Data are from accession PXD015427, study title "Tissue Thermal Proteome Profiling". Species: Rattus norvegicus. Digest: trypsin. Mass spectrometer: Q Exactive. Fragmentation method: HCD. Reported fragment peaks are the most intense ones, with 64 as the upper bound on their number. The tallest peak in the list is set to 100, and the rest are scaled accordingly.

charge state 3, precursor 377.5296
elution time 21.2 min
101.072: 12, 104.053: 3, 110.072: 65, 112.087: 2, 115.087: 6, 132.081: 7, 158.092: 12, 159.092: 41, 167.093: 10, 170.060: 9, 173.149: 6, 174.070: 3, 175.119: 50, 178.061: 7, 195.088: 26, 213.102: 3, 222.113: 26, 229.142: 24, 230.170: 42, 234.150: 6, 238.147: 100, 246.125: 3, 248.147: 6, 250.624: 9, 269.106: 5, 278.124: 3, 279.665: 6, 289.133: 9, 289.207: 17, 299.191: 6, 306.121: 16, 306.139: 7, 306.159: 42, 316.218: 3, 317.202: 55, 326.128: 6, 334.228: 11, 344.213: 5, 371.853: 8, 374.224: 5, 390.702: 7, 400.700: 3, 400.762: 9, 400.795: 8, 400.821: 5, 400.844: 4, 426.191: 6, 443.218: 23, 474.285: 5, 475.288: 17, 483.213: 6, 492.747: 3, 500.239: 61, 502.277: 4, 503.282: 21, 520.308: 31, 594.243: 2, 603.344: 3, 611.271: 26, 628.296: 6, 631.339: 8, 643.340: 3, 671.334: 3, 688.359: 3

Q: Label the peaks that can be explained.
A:
- imm Q, 101.072
- imm M, 104.053
- imm H, 110.072
- imm R-NH3, 112.087
- y1-NH3, 158.092
- imm W, 159.092
- internal GH-CO, 167.093
- y1, 175.119
- internal GH, 195.088
- y3^2, 222.113
- intact tag, 230.170
- y4^2, 250.624
- internal HM, 269.106
- y2-NH3, 289.133
- a1, 289.207
- y5-NH3^2, 306.139
- y2, 306.159
- b1, 317.202
- internal GHM, 326.128
- prec-NH3^3, 371.853
- y3-NH3, 426.191
- y3, 443.218
- a2, 475.288
- y4-NH3, 483.213
- y4, 500.239
- b2, 503.282
- a3, 603.344
- y5-NH3, 611.271
- y5, 628.296
- b3, 631.339
- b4-NH3, 671.334
- b4, 688.359

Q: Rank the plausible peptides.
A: [TMT6plex]-SWQGHMR (confident)

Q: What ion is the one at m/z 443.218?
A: For m/z 443.218, the assignment is y3: the last 3 residues (HMR), charge 1+.

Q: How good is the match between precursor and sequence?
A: Against the calculated m/z of 377.5291, the error is +1.4 ppm.